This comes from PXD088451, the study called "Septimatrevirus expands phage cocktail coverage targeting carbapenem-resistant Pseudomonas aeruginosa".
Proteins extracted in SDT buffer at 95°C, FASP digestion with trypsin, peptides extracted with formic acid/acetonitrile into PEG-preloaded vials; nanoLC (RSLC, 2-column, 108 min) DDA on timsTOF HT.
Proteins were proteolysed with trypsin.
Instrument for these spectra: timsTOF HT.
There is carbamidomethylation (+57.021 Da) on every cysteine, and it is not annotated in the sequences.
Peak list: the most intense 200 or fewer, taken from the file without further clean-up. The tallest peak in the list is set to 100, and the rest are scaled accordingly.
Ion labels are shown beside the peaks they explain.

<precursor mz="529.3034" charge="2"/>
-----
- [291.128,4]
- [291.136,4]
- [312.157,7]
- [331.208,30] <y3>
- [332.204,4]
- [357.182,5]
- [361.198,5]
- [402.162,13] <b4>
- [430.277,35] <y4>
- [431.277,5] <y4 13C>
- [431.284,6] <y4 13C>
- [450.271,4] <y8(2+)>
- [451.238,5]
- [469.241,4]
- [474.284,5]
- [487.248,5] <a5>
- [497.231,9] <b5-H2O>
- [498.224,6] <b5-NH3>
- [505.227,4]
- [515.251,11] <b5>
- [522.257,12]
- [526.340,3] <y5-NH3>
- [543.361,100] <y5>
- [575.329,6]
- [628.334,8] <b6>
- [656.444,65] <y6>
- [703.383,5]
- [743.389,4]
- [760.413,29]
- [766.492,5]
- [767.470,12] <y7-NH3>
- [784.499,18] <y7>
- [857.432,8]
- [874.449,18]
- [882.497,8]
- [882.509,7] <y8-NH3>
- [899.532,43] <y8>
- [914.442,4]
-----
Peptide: SADQLLVGVR (prob. 99%)
Error: -0.5 ppm; Share of listed intensity explained: 72%; Bonds covered: 6 of 9; Observed mass: 1056.592 Da; Stretches of unproven order: S1-A2, G8-R10